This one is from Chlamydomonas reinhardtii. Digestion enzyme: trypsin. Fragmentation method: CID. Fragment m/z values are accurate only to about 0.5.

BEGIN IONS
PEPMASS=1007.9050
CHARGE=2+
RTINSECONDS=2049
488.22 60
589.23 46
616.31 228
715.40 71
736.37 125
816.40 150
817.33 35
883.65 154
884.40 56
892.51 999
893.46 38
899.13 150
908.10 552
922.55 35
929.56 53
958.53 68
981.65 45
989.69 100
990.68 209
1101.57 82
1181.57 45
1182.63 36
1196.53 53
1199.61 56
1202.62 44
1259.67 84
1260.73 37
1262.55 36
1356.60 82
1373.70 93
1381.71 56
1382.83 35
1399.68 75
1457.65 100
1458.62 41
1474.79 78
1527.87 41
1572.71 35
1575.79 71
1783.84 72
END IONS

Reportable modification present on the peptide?
Yes, the peptide carries carbamidomethylation on C1, carbamidomethylation on C7 and carbamidomethylation on C8.

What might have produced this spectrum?
C(cam)APNDTC(cam)C(cam)NSVFNNVDK
How sure: 0.99

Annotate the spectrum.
{"589.23": "y5", "736.37": "y6", "883.65": "y15-18^2+", "892.51": "y15^2+", "922.55": "y8", "1196.53": "y10", "1262.55": "b11-17", "1356.60": "y11", "1457.65": "y12", "1458.62": "y12 13C", "1572.71": "y13", "1783.84": "y15"}

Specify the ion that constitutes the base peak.
For m/z 892.51, the assignment is y15^2+: the last 15 residues (PNDTCCNSVFNNVDK), charge 2+.

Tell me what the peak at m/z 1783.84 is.
The signal at m/z 1783.84 corresponds to y15, namely the last 15 residues (PNDTCCNSVFNNVDK), charge 1+.

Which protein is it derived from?
Pherophorin domain-containing protein (CHLRE_03g1611501v5, A0A2K3DWF0), residues 106 to 122.

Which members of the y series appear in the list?
y5, y6, y8, y10, y11, y12, y13 and y15.